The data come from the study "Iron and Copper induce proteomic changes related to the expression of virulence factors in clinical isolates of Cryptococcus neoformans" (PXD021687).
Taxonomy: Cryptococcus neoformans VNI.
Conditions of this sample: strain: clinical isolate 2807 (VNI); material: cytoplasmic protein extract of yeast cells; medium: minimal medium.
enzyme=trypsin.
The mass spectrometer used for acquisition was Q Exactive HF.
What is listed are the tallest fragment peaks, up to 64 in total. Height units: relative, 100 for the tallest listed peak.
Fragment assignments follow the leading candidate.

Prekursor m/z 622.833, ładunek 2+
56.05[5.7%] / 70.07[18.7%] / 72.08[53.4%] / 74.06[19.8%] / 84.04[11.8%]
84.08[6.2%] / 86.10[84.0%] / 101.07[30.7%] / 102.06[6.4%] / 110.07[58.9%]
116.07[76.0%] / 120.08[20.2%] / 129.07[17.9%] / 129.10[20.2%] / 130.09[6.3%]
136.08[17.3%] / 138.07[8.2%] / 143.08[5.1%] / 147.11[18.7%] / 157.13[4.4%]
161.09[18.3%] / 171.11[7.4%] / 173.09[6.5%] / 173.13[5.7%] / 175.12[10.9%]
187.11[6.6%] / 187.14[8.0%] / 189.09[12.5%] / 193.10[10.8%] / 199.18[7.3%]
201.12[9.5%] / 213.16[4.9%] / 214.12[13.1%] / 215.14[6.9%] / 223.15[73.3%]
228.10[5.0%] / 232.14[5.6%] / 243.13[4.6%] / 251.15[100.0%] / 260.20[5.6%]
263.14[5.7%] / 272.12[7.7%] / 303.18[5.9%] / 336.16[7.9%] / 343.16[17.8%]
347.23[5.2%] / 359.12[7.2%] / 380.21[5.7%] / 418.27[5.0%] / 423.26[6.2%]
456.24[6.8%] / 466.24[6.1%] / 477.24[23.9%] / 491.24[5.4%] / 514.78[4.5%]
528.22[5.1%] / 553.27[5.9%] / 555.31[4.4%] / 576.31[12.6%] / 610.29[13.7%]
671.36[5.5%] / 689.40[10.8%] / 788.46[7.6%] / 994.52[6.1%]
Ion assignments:
251.15 b2
86.10 imm. L/I
223.15 a2
110.07 imm. H
72.08 imm. V
101.07 imm. Q
129.10 y1-H2O
120.08 imm. F
147.11 y1
84.04 imm. Q-NH3
201.12 int SL
187.11 int SV
130.09 y1-NH3
84.08 imm. K-NH3
994.52 y9
380.21 b3-H2O
173.13 int SL-CO
260.20 y2
347.23 y3
418.27 y4
Call: HIFDSVQASLK
Assignment confidence: high, 99%
Also possible: -
Formula: C56H89N15O17
Intensity explained: 53%
Cleavages seen: 5 of 10
From protein: Aryl-alcohol dehydrogenase (CNAG_02717, J9VHS3)
Residues whose order the peaks leave open: H1-I2, F3-Q7